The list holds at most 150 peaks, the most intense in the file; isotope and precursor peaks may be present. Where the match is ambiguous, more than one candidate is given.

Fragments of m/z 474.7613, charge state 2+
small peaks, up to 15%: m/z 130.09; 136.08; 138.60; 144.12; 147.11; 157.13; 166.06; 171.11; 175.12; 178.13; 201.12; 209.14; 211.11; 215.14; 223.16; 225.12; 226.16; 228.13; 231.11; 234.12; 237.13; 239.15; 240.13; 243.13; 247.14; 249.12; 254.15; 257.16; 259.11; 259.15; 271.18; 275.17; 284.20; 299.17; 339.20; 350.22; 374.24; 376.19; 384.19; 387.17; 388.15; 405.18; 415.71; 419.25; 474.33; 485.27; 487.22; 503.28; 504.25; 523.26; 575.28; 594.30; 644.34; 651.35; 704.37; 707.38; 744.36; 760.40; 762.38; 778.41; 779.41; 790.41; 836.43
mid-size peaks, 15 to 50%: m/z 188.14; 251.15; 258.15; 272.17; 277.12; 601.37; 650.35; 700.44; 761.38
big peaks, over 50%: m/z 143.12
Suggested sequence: [+57.0215]-LQFEVQK
Match confidence: probable, 90%
Elemental formula: C43H69N11O13
Monoisotopic mass: 947.5076 Da
Error: +0.4 ppm
Cleavages seen: 6 of 6
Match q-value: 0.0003
Protein: Titin (Ttn, A2ASS6)
Protein positions: 1963-1969
Protein's organism: Mus musculus
Precursor neutral mass: 947.508 Da
Interpreted peaks: y1-NH3 (130.09); a1 (143.12); a1 iso1 (144.12); y1 (147.11); b1 (171.11); VQ internal (228.13); FE-CO internal (249.12); y2-H2O (257.16); y2-NH3 (258.15); FE-H2O internal (259.11); y2-NH3 iso1 (259.15); a2 (271.18); y2 (275.17); FE internal (277.12); b2 (299.17); y3 (374.24); FEV internal (376.19); QFE-H2O internal (387.17); QFE internal (405.18); y4-H2O (485.27); y4 (503.28); QFEV internal (504.25); b4 (575.28); y5 (650.35); y5 iso1 (651.35); y6-H2O (760.40); y6-NH3 (761.38); y6-NH3 iso1 (762.38); y6 (778.41); y6 iso1 (779.41)

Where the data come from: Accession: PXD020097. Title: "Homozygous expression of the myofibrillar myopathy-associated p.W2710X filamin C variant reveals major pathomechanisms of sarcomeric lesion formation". The biological material was derived from Mus musculus. Sample details: material: soleus muscle fiber sarcoplasm, laser-microdissected; extract: tryptic digest. Proteins were digested with trypsin. Spectra were acquired on Q Exactive.